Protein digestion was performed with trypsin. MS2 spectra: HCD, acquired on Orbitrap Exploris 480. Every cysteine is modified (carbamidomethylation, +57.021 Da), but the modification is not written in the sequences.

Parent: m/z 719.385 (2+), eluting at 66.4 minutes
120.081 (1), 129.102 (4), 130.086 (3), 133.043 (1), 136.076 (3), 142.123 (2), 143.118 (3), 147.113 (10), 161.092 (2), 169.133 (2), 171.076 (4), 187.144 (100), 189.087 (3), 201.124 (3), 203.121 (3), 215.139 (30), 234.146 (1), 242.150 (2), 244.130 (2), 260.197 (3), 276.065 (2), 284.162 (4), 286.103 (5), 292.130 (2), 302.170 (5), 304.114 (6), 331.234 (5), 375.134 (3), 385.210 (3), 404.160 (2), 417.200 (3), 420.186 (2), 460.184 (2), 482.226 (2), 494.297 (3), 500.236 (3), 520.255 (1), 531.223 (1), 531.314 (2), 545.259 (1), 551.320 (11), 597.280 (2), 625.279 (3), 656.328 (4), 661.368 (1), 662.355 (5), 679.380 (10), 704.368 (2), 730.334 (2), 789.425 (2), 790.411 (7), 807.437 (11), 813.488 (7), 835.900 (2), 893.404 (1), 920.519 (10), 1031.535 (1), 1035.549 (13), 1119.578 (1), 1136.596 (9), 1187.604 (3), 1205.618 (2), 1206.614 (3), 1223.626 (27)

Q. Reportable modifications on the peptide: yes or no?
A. Modifications to report: none.

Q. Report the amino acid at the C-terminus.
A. Lysine, symbol K.

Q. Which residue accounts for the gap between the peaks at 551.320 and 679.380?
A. That is a gap of 128.060, so it matches glutamine (Q) (residue mass 128.059).

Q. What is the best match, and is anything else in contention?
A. {"TLSTDLQQGYALK": 0.99}

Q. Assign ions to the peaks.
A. y1 +K (147.11); y2 +L (260.20); y3 +A (331.23); y4 +Y (494.30); y5 +G (551.32); y6 +Q (679.38); y7 +Q (807.44); y8 +L (920.52); y9 +D (1035.55); y10 +T (1136.60); y11 +S (1223.63); b2 +TL (215.14); b3 +S (302.17); y1-H2O (129.10); y1-NH3 (130.09); y6-NH3 (662.36); y7-NH3 (790.41); y11-H2O (1205.62); b3-H2O (284.16); b4-H2O (385.21); b5-H2O (500.24); a2 (187.14); internal-ST-CO (161.09); internal-ST-H2O (171.08); internal-ST (189.09); internal-LS (201.12); internal-LQ (242.15); internal-STD-H2O (286.10); internal-GYA (292.13); internal-STD (304.11); internal-LSTD (417.20); internal-QGYA (420.19); imm. Y (136.08); y11-H2O isotope (1206.61)

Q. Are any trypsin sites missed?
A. No, none.

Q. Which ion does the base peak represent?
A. m/z 187.144, ion a2, the first 2 residues (TL), charge 1+, minus CO.

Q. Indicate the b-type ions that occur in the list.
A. b2 and b3.